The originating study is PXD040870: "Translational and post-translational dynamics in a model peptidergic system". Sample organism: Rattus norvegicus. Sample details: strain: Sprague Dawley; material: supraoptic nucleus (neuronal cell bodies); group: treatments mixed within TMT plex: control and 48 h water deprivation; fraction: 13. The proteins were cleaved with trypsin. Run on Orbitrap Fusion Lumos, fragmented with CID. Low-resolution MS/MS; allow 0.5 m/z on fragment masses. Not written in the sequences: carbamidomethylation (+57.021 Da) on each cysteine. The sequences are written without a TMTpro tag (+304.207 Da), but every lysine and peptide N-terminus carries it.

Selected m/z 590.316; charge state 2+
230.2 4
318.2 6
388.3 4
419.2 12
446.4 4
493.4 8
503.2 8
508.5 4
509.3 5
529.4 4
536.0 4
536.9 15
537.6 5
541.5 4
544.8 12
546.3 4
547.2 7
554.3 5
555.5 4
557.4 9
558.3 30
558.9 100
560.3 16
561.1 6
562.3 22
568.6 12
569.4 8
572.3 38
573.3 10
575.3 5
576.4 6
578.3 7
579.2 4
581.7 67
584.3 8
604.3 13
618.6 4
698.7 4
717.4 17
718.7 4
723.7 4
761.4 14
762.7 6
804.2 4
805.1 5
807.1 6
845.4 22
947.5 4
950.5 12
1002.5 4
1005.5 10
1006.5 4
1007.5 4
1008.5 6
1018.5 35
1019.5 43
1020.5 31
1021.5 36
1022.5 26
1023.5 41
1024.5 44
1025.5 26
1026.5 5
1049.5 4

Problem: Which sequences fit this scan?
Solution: NGQLQCR (prob. 0.95)

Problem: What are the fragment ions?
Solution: 761.4: y6; 419.2: b1 +N; 604.3: b3 +GQ; 717.4: b4 +L; 845.4: b5 +Q; 1005.5: b6 +C; 318.2: y2-NH3; 558.3: y4-H2O; 581.7: precursor-H2O++; 1006.5: b6 iso1

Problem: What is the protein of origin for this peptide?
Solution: Protocadherin 17 (Predicted) (Pcdh17, A6HU20), residues 385 to 391.

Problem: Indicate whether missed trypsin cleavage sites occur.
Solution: Count: 0.

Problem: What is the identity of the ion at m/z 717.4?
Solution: That's b4 at m/z 717.4, in other words the first 4 residues (NGQL), charge 1+.